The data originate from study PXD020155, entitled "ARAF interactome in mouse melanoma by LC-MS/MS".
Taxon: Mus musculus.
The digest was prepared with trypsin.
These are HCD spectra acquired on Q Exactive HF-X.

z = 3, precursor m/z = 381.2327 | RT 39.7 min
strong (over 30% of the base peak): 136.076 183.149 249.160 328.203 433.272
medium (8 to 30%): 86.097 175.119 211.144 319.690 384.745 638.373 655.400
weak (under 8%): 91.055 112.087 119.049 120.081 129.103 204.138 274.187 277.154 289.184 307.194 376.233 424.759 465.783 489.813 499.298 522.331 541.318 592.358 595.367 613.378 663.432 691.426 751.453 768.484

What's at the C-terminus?
Arginine, symbol R.

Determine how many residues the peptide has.
Residue count: 9.

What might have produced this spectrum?
YIPLPQRVR
Match confidence: 0.99
Other candidates: none found

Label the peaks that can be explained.
Imm-L/I = 86.097; Imm-R-NH3 = 112.087; Imm-Y = 136.076; y1 = 175.119; internal IP-CO = 183.149; internal IP = 211.144; a2 = 249.160; y2 = 274.187; b2 = 277.154; y7+++ = 289.184; y5-NH3++ = 319.690; y5++ = 328.203; y6-NH3++ = 376.233; y6++ = 384.745; y7-NH3++ = 424.759; y7++ = 433.272; y8++ = 489.813; y4-NH3 = 541.318; internal PLPQR = 592.358; y5-NH3 = 638.373; y5 = 655.400; internal PLPQRV = 691.426; y6-NH3 = 751.453; y6 = 768.484